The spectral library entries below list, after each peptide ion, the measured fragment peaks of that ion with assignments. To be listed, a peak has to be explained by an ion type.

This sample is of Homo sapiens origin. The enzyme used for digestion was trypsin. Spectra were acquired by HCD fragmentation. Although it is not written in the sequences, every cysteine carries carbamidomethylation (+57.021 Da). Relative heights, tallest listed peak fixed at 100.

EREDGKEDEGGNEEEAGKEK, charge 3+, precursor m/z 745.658
186.1243	9	internal GK
258.1442	13	y2-H2O
269.1239	5	b2-NH3
276.1553	11	y2
286.1503	6	b2
413.6873	7	b7-H2O 2+
422.6897	8	b7 2+
461.2719	12	y4
471.2012	5	b8-H2O 2+
480.2059	21	b8 2+
530.2219	22	b4
532.3090	16	y5
535.7233	5	b9-H2O 2+
544.7276	7	b9 2+
569.2306	6	b5-H2O
574.2632	8	y11 2+
587.2441	10	b5
629.7797	6	y12-H2O 2+
638.7847	6	y12 2+
650.2610	6	b12-NH3 2+
658.7703	7	b12 2+
661.3551	10	y6
696.3009	3	y13 2+
702.6444	9	y19 3+
702.9733	13	y19 3+ iso1
714.7853	5	b13-NH3 2+
715.3321	8	b6
723.2902	5	b13 2+
739.6542	51	prec-H2O 3+
739.9878	100	prec-NH3 3+
772.3756	3	y7-H2O
787.8168	3	b14 2+
788.3120	5	b14 2+ iso1
790.3912	15	y7
844.3703	9	b7
852.3336	7	b15 2+
853.3785	12	y16 2+
887.8499	5	b16 2+
901.4250	5	y8-H2O
919.4303	12	y8
959.4077	13	b8
980.4016	6	b18 2+
1033.4778	6	y9
1035.9176	3	b19-H2O 2+
1036.4249	7	b19-NH3 2+
1044.9424	10	b19 2+
1090.4895	7	y10
1147.5175	21	y11
1276.5641	5	y12
1391.5869	5	y13
Reliability: 99%

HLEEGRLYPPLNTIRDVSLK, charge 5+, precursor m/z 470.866
102.0556	4	immonium E
110.0719	17	immonium H
129.1027	14	y1-H2O
130.0866	12	y1-NH3
136.0759	18	immonium Y
147.1132	18	y1
173.1290	1	internal SL-CO
201.1235	4	internal SL
215.1389	1	y4-NH3 2+
223.1574	5	a2
251.1502	9	b2
260.1976	3	y2
347.2307	1	y3
361.6840	10	b6 2+
409.2153	1	b7-H2O 2+
415.7567	1	y7 2+
418.2262	19	b7 2+
446.2953	2	y4
466.2819	3	y8 2+
499.7572	100	b8 2+
514.2979	4	y9-H2O 2+
514.7919	4	y9-NH3 2+
523.3048	24	y9 2+
548.2829	11	b9 2+
571.3282	1	y10-NH3 2+
579.8483	5	y10 2+
619.8625	3	y11-NH3 2+
628.3768	7	y11 2+
Reliability: 99%

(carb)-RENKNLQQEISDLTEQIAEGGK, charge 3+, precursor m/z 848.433
258.1088	24	internal QE
261.1559	25	y3
399.7155	35	b6 2+
461.2380	35	y5
527.7745	37	b8 2+
574.3234	21	y6
592.2954	93	b9 2+
685.3472	20	b5
798.4240	64	b6
831.4233	39	y8
926.4838	72	b7
932.4696	100	y9
1045.5508	22	y10
1183.5896	21	b9
1247.6084	98	y12
Reliability: 99%

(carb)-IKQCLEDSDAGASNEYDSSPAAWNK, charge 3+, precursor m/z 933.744
240.1337	11	internal PAA
261.1555	53	y2
331.1233	21	internal SNE
413.2516	17	b3
447.2323	59	y3
518.2710	25	y4
573.2783	11	b4
669.3376	11	b5-NH3
686.3635	100	b5
773.3945	21	y7
789.8290	23	y15-H2O 2+
798.8401	28	y15 2+
799.3439	32	y15 2+ iso1
860.4298	34	y8
912.8937	59	b16 2+
928.0620	23	prec-NH3 3+
930.4309	11	b7
975.4496	57	y9
1138.5137	65	y10
1267.5577	22	y11
1401.5881	23	b13-NH3
1468.6256	18	y13
Reliability: 99%

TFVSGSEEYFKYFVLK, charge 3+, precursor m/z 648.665
120.0812	11	immonium F
129.1025	4	y1-H2O
130.0867	3	y1-NH3
147.1131	5	y1
187.1077	2	internal VS
221.1288	100	a2
242.1860	1	y2-H2O
249.1237	42	b2
260.1972	7	y2
348.1927	5	b3
359.2667	2	y3
506.3376	2	y4
669.3975	3	y5
726.8757	1	y11 2+
755.3862	4	y12 2+
789.8942	1	y13-H2O 2+
797.4943	2	y6
798.9017	18	y13 2+
839.4395	1	y14-H2O 2+
839.9371	2	y14-H2O 2+ iso1
848.4368	24	y14 2+
921.9785	1	y15 2+
944.5615	3	y7
1107.6241	3	y8
1236.6698	2	y9
Reliability: 99%